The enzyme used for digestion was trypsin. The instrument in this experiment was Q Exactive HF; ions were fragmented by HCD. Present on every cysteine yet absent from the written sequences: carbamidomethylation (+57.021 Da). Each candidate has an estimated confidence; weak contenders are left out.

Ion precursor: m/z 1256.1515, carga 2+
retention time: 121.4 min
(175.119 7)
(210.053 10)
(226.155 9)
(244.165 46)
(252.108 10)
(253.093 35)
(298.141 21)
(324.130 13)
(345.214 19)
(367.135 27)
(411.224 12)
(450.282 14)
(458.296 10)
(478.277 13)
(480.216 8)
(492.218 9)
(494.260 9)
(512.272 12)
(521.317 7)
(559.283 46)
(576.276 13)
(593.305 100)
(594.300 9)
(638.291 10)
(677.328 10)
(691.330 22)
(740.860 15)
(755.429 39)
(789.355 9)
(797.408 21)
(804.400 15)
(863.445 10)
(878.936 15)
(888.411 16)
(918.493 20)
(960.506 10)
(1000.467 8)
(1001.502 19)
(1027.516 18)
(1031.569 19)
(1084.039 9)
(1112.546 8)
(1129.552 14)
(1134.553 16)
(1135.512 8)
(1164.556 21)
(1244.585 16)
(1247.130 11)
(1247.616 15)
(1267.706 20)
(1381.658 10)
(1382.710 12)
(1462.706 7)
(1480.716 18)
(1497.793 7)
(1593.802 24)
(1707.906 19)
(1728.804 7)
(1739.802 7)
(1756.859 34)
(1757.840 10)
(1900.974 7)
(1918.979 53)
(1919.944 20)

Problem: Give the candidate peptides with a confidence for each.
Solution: LLNHDPNPIDDHVIYPAELTPK
Certainty: firm
Also possible: nothing close

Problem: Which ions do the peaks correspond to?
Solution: 244.17 y2; 345.21 y3; 458.30 y4; 755.43 y7; 918.49 y8; 1031.57 y9; 1267.71 y11; 1382.71 y12; 1707.91 y15; 1918.98 y17; 478.28 b4; 593.31 b5; 804.40 b7; 1129.55 b10; 1244.59 b11; 1381.66 b12; 691.33 b12++; 1480.72 b13; 740.86 b13++; 1593.80 b14; 797.41 b14++; 1756.86 b15; 878.94 b15++; 1027.52 b18++; 1084.04 b19++; 1134.55 b20++; 226.16 y2-H2O; 1900.97 y17-H2O; 576.28 b5-NH3; 1112.55 b10-NH3; 1462.71 b13-H2O; 450.28 a4; 1247.13 parent-H2O++; 1247.62 parent-NH3++; 252.11 internal NH; 253.09 internal HD; 298.14 internal PAE; 367.14 internal NHD; 411.22 internal PAEL; 512.27 internal PAELT; 677.33 internal PIDDHV

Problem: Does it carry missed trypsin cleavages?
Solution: None were missed.

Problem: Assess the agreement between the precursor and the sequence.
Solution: Theoretical m/z = 1256.1475, thus error = +3.1 ppm.

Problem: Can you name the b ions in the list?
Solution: b4, b5, b7, b10, b11, b12, b13, b14, b15, b18, b19 and b20.